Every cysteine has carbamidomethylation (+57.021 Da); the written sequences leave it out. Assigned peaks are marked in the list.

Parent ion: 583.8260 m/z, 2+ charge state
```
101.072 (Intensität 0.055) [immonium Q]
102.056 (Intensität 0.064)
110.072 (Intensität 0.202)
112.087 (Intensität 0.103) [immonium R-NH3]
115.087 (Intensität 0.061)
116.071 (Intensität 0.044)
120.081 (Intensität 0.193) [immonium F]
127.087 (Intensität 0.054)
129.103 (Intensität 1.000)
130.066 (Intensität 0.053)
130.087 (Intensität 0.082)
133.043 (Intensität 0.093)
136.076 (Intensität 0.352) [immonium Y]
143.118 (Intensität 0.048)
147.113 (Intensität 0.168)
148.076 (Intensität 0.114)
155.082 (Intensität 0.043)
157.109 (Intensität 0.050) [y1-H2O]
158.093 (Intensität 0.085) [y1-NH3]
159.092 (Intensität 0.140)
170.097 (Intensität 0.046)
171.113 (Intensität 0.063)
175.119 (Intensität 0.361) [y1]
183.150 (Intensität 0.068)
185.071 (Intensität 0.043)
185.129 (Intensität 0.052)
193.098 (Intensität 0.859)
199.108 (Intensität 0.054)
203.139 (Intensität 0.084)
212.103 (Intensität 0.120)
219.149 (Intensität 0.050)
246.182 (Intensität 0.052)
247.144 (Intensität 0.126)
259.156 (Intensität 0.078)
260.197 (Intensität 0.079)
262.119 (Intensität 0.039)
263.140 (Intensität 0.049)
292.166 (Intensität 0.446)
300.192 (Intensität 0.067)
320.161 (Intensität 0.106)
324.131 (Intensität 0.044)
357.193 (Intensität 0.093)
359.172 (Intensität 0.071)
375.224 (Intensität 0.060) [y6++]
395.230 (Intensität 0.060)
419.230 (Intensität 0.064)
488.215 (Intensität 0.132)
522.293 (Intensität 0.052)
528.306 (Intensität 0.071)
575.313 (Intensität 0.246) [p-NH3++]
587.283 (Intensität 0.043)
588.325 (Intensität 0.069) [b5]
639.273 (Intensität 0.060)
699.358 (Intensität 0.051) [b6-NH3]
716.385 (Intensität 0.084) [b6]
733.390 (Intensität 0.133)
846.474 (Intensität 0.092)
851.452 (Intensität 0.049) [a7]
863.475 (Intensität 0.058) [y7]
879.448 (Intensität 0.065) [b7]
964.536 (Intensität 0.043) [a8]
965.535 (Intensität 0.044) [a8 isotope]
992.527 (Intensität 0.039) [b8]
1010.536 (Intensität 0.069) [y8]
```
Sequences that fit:
#1 RFNGLQYLR (almost certain)
Elemental formula: C53H83N17O13; Monoisotopic mass: 1165.6356 Da; Matched intensity: 27%; Bonds covered: 7 of 8; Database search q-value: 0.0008; Observed mass: 1165.637 Da; Stretches of unproven order: G4-L5

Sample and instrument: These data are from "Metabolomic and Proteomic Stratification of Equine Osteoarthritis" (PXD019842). Sample from Equus caballus. Experimental condition: material: synovial fluid; extract: ProteoMiner depleted. The digestion used trypsin. MS instrument: Q Exactive.